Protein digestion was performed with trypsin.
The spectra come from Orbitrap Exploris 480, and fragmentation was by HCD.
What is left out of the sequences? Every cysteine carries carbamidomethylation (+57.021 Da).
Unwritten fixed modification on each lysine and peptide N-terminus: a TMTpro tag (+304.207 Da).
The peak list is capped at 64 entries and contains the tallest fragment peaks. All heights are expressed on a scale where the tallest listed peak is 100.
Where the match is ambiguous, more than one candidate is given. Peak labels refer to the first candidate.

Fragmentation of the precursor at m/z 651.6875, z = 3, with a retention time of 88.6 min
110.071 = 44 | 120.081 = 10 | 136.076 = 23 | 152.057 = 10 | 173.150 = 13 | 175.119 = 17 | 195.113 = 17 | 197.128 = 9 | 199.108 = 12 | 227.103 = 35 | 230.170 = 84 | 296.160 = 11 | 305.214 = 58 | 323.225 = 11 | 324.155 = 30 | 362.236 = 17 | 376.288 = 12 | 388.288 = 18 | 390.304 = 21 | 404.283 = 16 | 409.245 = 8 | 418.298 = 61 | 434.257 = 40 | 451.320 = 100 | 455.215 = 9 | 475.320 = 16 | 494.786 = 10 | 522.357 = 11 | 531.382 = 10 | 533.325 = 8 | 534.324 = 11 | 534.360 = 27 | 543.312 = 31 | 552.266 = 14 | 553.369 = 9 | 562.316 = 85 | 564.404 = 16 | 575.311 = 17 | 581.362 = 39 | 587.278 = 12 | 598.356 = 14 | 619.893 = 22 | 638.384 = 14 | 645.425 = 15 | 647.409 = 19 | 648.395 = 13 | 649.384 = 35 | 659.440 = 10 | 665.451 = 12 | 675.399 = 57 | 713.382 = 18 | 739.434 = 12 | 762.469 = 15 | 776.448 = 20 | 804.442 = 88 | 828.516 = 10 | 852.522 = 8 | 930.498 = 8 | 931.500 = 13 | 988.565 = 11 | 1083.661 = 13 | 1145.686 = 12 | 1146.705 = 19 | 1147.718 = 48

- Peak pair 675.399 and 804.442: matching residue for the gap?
  The gap is 129.043, which matches glutamate (E), residue mass 129.043.

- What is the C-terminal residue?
  Lysine (K).

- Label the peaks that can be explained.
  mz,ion
305.214,cleaved tag
324.155,EPP internal
434.257,b1
451.320,y1
455.215,PEID internal
534.324,a2
534.360,y2-CH4SO
543.312,y7-CH4SO^2
552.266,PPEID internal
562.316,b2
575.311,y7^2
598.356,y2
647.409,a3
649.384,y3-CH4SO
675.399,b3
713.382,y3
762.469,y4-CH4SO
776.448,a4
804.442,b4
988.565,y6-CH4SO

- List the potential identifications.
  EQLEPPEIDM(ox)K
Match probability: 0.99

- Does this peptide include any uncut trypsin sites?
  No, none.